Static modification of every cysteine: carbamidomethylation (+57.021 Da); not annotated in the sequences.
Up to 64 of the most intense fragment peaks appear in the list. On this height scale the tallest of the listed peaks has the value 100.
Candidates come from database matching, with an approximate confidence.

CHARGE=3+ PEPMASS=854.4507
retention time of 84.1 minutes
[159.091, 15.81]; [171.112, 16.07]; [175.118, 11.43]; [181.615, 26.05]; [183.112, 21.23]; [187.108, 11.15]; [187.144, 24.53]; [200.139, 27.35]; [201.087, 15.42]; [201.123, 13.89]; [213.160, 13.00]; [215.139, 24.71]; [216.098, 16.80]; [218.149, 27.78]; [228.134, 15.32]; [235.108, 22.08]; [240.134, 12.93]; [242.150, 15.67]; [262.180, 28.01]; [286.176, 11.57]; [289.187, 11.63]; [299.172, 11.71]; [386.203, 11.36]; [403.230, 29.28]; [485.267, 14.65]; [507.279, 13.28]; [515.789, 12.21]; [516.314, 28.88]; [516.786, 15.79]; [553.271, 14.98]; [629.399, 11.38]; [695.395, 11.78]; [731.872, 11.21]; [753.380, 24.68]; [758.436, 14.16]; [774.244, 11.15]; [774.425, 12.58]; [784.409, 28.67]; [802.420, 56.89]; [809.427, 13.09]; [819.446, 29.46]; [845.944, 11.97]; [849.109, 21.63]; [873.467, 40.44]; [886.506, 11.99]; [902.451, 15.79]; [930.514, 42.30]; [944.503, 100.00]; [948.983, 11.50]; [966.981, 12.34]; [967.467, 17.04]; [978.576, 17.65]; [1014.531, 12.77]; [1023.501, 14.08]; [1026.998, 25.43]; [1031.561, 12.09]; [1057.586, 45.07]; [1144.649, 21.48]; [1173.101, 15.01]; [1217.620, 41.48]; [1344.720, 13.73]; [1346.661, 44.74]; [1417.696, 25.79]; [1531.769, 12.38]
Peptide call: EAAFRNIKTIAECLADELINAAK 0.99
Elemental formula: C111H185N31O36S | Matched intensity: 62% | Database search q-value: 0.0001 | From protein: Small ribosomal subunit protein uS7A (RpS5a, Q24186) | Location: 184-206 | Species: Drosophila melanogaster
Explained peaks: 187.14 internal-TI-CO, 200.14 y2-H2O, 201.09 b2, 201.12 y2-NH3, 215.14 internal-TI, 218.15 y2, 228.13 internal-NI, 286.18 internal-TIA, 289.19 y3, 299.17 internal-INA, 386.20 y4-NH3, 403.23 y4, 507.28 b9-H2O^2, 516.31 y5, 629.40 y6, 758.44 y7, 774.43 a7, 784.41 b7-H2O, 802.42 b7, 809.43 b14^2, 873.47 y8, 902.45 b16^2, 930.51 b8, 944.50 y9, 966.98 b17^2, 1014.53 b9-NH3, 1031.56 b9, 1057.59 y10, 1144.65 b10, 1217.62 y11, 1344.72 b12, 1346.66 y12, 1417.70 y13

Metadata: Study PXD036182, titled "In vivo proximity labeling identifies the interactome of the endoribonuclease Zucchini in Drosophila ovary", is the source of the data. Organism of origin: Drosophila melanogaster. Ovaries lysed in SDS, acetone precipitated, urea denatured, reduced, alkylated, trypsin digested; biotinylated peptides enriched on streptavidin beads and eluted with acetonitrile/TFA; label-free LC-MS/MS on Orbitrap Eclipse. The sample: material: ovary; genotype: transgenic Zucchini-TurboID; treatment: bait: Zucchini-TurboID; extract: streptavidin-enriched biotinylated peptides. Digestion of the proteins employed trypsin. Instrument = Orbitrap Eclipse; fragmentation = HCD.